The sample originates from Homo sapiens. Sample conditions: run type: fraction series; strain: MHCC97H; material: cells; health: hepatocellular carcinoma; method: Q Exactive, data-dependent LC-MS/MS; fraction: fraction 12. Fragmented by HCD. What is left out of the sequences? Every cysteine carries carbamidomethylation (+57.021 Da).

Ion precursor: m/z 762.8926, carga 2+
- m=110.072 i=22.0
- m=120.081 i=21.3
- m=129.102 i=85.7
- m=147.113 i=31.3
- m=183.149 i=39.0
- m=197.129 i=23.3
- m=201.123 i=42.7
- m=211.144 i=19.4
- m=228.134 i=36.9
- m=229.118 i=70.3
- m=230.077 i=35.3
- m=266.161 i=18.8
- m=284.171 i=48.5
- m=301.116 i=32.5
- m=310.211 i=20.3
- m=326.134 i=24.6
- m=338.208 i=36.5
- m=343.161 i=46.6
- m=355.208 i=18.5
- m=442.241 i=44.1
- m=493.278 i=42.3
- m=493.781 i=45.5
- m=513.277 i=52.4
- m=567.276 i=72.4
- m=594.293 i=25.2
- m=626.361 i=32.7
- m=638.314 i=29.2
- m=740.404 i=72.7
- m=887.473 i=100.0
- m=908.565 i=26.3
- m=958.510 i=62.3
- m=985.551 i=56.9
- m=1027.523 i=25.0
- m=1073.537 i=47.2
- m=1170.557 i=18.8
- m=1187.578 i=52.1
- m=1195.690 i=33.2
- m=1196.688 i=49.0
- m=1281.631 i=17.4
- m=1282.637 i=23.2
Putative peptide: (pyro)-QIINDAFNLASAHK
Confidence in the match: 99%
Other candidates: -
PTMs: cyclisation to pyroglutamate on the N-terminus
Chemical formula: C68H105N19O21
Mass error: -1.7 ppm
Explained intensity: 67%
Bonds covered: 11 of 13
Neutral mass: 1523.771 Da
Ion assignments: 110.07 [imm. H]; 120.08 [imm. F]; 129.10 [y1-H2O+]; 147.11 [y1+]; 197.13 [a2+]; 228.13 [internal IN]; 230.08 [internal ND]; 266.16 [y2-H2O+]; 284.17 [y2+]; 301.12 [internal NDA]; 310.21 [a3+]; 338.21 [b3+]; 343.16 [internal IND]; 355.21 [y3+]; 442.24 [y4+]; 513.28 [y5+]; 567.28 [b5+]; 594.29 [y11++]; 626.36 [y6+]; 638.31 [b6+]; 740.40 [y7+]; 887.47 [y8+]; 958.51 [y9+]; 1073.54 [y10+]; 1187.58 [y11+]